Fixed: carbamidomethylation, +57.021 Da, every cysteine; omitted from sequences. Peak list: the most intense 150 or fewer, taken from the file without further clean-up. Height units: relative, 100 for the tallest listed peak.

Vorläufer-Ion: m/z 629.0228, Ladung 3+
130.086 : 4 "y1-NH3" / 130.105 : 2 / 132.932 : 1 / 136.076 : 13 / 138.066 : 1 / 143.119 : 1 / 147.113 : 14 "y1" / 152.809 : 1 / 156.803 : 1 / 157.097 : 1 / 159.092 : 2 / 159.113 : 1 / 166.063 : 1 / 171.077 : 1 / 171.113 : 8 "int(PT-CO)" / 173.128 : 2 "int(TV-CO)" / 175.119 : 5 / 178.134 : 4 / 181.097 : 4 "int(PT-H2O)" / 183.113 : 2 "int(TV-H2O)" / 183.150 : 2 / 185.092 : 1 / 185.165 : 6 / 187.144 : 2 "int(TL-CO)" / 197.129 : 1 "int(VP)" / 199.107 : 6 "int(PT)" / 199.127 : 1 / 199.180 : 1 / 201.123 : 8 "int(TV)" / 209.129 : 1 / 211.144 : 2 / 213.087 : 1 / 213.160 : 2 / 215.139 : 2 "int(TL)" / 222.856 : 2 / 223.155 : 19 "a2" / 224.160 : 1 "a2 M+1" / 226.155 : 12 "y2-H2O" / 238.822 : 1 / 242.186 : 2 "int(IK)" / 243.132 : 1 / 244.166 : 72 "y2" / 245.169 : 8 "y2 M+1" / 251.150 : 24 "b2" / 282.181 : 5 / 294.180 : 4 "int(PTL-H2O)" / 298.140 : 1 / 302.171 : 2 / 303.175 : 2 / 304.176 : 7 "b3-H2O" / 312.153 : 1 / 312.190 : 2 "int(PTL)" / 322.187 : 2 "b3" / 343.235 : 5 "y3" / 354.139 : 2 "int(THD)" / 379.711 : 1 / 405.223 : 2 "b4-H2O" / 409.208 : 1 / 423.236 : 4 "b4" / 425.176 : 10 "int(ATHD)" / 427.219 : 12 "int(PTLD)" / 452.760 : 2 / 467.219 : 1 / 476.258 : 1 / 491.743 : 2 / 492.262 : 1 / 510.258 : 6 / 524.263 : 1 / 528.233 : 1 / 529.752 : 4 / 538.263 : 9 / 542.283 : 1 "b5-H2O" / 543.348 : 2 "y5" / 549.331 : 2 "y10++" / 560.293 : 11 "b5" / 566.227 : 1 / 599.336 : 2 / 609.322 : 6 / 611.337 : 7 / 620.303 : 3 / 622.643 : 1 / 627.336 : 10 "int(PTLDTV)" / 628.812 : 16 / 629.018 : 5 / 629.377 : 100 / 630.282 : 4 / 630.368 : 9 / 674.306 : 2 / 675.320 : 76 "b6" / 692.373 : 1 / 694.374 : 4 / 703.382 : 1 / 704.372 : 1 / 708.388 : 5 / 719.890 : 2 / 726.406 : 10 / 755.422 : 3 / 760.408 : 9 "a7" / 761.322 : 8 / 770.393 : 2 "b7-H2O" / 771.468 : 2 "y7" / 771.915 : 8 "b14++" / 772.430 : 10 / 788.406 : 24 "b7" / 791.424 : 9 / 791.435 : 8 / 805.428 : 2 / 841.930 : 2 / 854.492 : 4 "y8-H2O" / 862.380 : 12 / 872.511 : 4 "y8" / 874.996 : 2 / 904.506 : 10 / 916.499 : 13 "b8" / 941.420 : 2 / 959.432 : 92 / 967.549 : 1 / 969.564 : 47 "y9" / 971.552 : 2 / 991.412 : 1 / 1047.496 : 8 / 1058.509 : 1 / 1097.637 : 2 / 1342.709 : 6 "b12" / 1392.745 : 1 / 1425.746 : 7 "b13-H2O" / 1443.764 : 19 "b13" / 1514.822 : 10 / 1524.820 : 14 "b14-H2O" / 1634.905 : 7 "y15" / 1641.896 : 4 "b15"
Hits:
  HLATHDIKPTLDTVVPK | confident
Theoretical neutral mass: 1884.0469 Da; Error: -0.2 ppm; Matched intensity: 52%; Bonds covered: 14 of 16; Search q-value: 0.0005; Protein match: Major facilitator superfamily (MFS) profile domain-containing protein (SMACR_01480, A0A8S8ZND5); Organism: Sordaria macrospora; Neutral mass: 1884.047 Da; Residues the ladder does not order: H1-L2, L11-D12

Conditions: The material is from Sordaria macrospora. The sample: material: mycelium; medium: biomalt maize medium (BMM), liquid; time: 3 days growth; extract: anti-TagRFP-T pulldown, in-gel tryptic digest. Enzymatic digestion was performed using trypsin. The data come from Q Exactive HF. These are deconvoluted peaks, so an ion of higher charge, the precursor included, can appear at its 1+ m/z.